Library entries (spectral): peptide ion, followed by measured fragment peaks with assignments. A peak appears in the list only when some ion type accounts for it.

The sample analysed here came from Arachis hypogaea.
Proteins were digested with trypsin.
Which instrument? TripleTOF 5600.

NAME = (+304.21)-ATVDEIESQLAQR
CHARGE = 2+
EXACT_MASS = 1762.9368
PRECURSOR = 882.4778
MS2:
m/z 175.117 intensidad 24 (y1)
m/z 376.243 intensidad 60 (b1)
m/z 459.286 intensidad 16 (b2-H2O)
m/z 477.290 intensidad 16 (b2)
m/z 487.306 intensidad 13 (y4)
m/z 691.381 intensidad 28 (b4)
m/z 702.380 intensidad 24 (y6)
m/z 820.431 intensidad 21 (b5)
m/z 831.442 intensidad 20 (y7)
m/z 873.469 intensidad 23 (p-H2O++)
m/z 933.527 intensidad 23 (b6)
m/z 944.523 intensidad 12 (y8)
m/z 1062.565 intensidad 15 (b7)
m/z 1073.560 intensidad 64 (y9)
m/z 1149.604 intensidad 14 (b8)
m/z 1188.601 intensidad 27 (y10)
m/z 1277.669 intensidad 13 (b9)
m/z 1388.689 intensidad 23 (y12)
m/z 1390.757 intensidad 11 (b10)
m/z 1763.941 intensidad 999 (p)
//
Confidence in the match: 0.99

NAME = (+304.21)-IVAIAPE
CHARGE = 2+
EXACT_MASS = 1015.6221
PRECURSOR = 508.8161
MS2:
m/z 141.101 intensidad 50 (int. AP-CO)
m/z 148.059 intensidad 29 (y1)
m/z 169.096 intensidad 37 (int. AP)
m/z 227.100 intensidad 22 (y2-H2O)
m/z 245.112 intensidad 999 (y2)
m/z 316.155 intensidad 31 (y3)
m/z 390.301 intensidad 60 (a1)
m/z 418.299 intensidad 411 (b1)
m/z 517.362 intensidad 287 (b2)
m/z 560.398 intensidad 22 (a3)
m/z 588.402 intensidad 562 (b3)
m/z 673.489 intensidad 22 (a4)
m/z 701.480 intensidad 217 (b4)
m/z 772.533 intensidad 162 (b5)
//
Confidence in the match: 0.98